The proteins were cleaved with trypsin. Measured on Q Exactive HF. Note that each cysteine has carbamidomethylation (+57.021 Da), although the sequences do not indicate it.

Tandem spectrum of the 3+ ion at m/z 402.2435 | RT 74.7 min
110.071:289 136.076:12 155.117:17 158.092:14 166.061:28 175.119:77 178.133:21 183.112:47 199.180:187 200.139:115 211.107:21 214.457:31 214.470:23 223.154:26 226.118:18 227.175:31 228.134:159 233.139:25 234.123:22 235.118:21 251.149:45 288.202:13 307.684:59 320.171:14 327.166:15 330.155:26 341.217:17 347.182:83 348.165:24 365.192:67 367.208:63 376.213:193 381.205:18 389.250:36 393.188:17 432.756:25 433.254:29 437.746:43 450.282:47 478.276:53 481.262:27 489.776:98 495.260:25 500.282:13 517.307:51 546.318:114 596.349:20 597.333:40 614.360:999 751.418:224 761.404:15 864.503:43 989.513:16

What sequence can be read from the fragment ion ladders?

Precursor m/z 402.2435, charge 3+, neutral mass 1203.709 Da.

With water plus a proton (19.018) as the starting point, the y ladder from the C-terminus reads:
y1 175.119: +156.101 = R
y2 288.202: +113.083 = L/I
y3 389.250: +101.048 = T
y4 517.307: +128.057 = Q
y5 614.360: +97.053 = P
y6 751.418: +137.058 = H
y7 864.503: +113.085 = L/I
Delta (MH+ - last y): 340.21 = a stretch that the mass alone does not identify

b ions read from the N-terminal end; the starting point is a proton (1.007):
b2 227.175: +226.168 = tentatively L/I + L/I
b3 341.217: +114.042 = N

From these steps alone: [226.168 Da]NLHPQTLR. Leu and Ile weigh the same, so both are written L.

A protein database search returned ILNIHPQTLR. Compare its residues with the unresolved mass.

IL accounts for the 226.168 gap (calc. 226.168).
Total: 1203.709 Da calculated, 1203.709 Da from the precursor.

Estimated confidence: 0.99
Peak assignments:
614.360 y5
110.071 immonium H
751.418 y6
376.213 y6^2+
199.180 a2
228.134 int LN
200.139 int LN-CO
546.318 y9^2+
489.776 y8^2+
175.119 y1
365.192 int NIH
367.208 y6-H2O^2+
307.684 y5^2+
478.276 int LNIH
517.307 y4
251.149 int IH
864.503 y7
597.333 y5-NH3
389.250 y3
227.175 b2
481.262 y8-NH3^2+
223.154 int IH-CO
432.756 y7^2+
235.118 int HP
596.349 y5-H2O
226.118 int PQ
341.217 b3
327.166 int PQT
158.092 y1-NH3
288.202 y2
500.282 y4-NH3